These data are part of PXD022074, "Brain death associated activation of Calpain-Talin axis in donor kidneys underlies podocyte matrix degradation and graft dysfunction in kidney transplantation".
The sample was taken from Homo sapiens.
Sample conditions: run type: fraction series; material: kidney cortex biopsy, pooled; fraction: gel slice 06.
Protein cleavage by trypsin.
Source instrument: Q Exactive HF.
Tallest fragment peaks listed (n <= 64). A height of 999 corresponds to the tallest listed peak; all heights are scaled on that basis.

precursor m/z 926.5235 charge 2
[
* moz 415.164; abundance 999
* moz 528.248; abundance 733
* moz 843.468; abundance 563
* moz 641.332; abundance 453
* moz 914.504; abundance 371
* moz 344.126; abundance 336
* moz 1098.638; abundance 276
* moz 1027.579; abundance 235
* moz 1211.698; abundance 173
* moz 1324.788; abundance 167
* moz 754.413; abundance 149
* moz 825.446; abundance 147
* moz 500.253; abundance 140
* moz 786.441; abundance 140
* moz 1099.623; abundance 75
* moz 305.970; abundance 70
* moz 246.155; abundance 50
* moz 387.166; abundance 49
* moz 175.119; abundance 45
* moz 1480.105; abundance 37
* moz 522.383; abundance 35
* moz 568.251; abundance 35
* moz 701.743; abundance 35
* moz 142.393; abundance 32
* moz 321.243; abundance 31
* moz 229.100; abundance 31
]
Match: [Delta:H(2)C(2)]-MADAIILAIAGGQELLAR [fairly confident]
Modified residues: an acetaldehyde adduct on the N-terminus
Precursor neutral mass: 1851.032 Da
Order not shown by the fragments: M1-A2, G12-L16
Fragment assignments: 175.12 [y1]; 246.16 [y2]; 786.44 [y7]; 843.47 [y8]; 914.50 [y9]; 1027.58 [y10]; 1098.64 [y11]; 1211.70 [y12]; 1324.79 [y13]; 229.10 [b2]; 344.13 [b3]; 415.16 [b4]; 528.25 [b5]; 641.33 [b6]; 754.41 [b7]; 825.45 [b8]; 387.17 [a4]; 500.25 [a5]